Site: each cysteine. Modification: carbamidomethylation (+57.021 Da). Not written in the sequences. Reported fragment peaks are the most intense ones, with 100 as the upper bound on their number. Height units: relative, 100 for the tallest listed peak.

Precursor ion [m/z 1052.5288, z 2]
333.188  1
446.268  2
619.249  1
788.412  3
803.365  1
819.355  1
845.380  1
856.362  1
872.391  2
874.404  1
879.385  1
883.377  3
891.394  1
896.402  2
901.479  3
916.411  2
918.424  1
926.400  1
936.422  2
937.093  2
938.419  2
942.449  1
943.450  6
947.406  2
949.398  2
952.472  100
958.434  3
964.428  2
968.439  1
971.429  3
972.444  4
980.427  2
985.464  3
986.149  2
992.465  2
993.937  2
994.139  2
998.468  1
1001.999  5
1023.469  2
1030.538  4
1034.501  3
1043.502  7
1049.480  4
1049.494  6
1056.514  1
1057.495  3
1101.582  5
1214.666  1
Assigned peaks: 333.188 [y3]; 446.268 [y4]; 619.249 [int. PMFNE]; 788.412 [y6]; 819.355 [b7]; 872.391 [b8-H2O]; 943.450 [y16-H2O²⁺]; 952.472 [y16²⁺]; 985.464 [b9-H2O]; 1001.999 [y17²⁺]; 1030.538 [y8]; 1056.514 [b10-H2O]; 1057.495 [b10-NH3]; 1101.582 [y9]; 1214.666 [y10]
Call: TVPMFNEALAELNK[Succinyl]IASR - highly likely
PTMs: succinylation on K14; Monoisotopic mass: 2103.0670 Da; Precursor error: -11.4 ppm; Intensity explained: 65%; Bonds covered: 9 of 17; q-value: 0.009; Measured neutral mass: 2103.043 Da; Order not shown by the fragments: P3-E7, E11-L12, N13-K14, A16-R18

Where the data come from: Protease used: trypsin.